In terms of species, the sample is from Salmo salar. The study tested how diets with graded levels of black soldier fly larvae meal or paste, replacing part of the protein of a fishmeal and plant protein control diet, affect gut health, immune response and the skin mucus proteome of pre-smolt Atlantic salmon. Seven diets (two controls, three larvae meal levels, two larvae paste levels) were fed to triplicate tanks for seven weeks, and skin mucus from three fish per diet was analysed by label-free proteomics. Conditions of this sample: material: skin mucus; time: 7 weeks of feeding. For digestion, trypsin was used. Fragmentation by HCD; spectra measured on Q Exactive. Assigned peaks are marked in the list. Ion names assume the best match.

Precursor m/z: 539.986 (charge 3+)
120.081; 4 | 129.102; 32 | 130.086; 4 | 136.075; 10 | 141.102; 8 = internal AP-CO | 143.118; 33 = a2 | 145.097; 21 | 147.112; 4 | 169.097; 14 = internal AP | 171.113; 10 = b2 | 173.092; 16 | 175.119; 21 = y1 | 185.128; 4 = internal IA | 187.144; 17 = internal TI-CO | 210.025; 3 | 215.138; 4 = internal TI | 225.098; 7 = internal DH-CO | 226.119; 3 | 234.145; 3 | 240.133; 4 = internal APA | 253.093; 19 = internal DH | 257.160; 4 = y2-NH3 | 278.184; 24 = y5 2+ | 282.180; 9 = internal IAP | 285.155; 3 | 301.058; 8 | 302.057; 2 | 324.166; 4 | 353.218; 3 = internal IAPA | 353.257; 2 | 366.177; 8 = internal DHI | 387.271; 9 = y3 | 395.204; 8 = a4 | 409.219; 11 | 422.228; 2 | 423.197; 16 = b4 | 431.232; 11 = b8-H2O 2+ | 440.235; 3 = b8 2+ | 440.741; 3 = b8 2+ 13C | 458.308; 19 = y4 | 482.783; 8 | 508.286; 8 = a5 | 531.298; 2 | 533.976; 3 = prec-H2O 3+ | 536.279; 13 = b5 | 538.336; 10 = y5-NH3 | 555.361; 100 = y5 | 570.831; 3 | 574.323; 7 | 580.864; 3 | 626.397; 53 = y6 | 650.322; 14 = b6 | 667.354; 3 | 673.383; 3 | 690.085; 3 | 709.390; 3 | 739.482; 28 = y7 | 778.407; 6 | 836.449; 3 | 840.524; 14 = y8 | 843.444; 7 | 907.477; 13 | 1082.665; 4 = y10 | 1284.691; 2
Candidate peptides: {"AVDHINKTIAPALVR": 0.99}
Intensity explained: 72%
Cleavages seen: 11 of 14
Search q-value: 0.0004
Order taken from the database: A1-V2, D3-H4, L13-V14